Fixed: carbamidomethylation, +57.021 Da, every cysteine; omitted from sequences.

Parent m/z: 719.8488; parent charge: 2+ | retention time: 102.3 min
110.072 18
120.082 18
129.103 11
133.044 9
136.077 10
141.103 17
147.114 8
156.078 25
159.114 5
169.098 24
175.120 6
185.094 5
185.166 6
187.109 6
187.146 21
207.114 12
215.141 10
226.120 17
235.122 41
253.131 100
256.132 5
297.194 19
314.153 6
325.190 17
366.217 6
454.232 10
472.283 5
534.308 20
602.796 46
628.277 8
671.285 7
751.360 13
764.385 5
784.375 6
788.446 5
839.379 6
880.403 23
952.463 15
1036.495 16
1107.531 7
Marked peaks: y1 +H (156.078), y2 +P (253.131), y3 +L (366.217), y5 +PA (534.308), y7 +GC (751.360), y8 +E (880.403), y10 +GV (1036.495), y11 +A (1107.531), y12(2+) +P (602.796), y2-H2O (235.122), b3-H2O (314.153), a2 (207.114), internal-PA-CO (141.103), internal-PA (169.098), internal-SP (185.094), internal-PAG (226.120), internal-SPA (256.132), internal-PAGV (325.190), internal-PAGVE (454.232), imm. H (110.072), imm. F (120.082), imm. C(cam) (133.044)
Best match: FSPAGVEGCPALPH
Match probability: 99%
Monoisotopic mass: 1437.6711 Da; Precursor error: +8.3 ppm; Matched intensity: 74%; Backbone bonds with an ion: 9 of 13; From protein: Alpha-aminoadipic semialdehyde synthase, mitochondrial (AASS, Q9UDR5); Protein positions: 334-347

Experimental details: The sample was obtained from Homo sapiens. Experimental condition: method: Q Exactive, LC-MS/MS. Acquired with HCD fragmentation.